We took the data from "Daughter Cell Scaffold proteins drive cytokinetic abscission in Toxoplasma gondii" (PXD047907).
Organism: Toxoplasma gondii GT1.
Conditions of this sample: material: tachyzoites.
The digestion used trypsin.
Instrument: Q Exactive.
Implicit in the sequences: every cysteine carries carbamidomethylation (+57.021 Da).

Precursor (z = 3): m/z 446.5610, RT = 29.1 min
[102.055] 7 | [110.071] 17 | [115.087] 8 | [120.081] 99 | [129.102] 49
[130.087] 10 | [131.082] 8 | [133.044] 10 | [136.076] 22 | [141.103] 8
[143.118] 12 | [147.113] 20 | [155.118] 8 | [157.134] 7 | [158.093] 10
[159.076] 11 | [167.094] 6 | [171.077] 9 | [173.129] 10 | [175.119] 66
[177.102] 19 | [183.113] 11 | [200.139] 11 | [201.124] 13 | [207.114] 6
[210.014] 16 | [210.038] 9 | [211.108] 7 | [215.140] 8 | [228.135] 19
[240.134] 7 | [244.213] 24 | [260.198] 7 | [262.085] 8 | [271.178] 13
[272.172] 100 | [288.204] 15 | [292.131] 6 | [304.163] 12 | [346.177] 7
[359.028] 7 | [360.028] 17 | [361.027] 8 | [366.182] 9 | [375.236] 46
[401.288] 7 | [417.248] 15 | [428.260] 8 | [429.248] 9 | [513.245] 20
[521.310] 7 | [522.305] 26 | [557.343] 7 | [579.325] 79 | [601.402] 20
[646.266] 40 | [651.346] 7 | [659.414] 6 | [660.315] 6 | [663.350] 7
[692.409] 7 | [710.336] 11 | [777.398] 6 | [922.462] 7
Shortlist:
1) ASEKDDIGFSLR [0.99]
Modified residues: none
Formula: C57H92N16O21
Calculated monoisotopic mass: 1336.6623 Da
Mass error: -0.8 ppm
Intensity explained: 40%
Bonds covered: 8 of 11
From protein: Putative GCN1 (TGGT1_231480, S7WJ42)
Species: Toxoplasma gondii
Order taken from the database: A1-S2, E3-K4
What each peak is: immonium E = 102.06, immonium F = 120.08, a2 = 131.08, y1-NH3 = 158.09, b2 = 159.08, y1 = 175.12, y2-NH3 = 271.18, y2 = 288.20, internal GFS = 292.13, y3 = 375.24, y4 = 522.31, y5 = 579.33, b6 = 646.27, y6 = 692.41, y8 = 922.46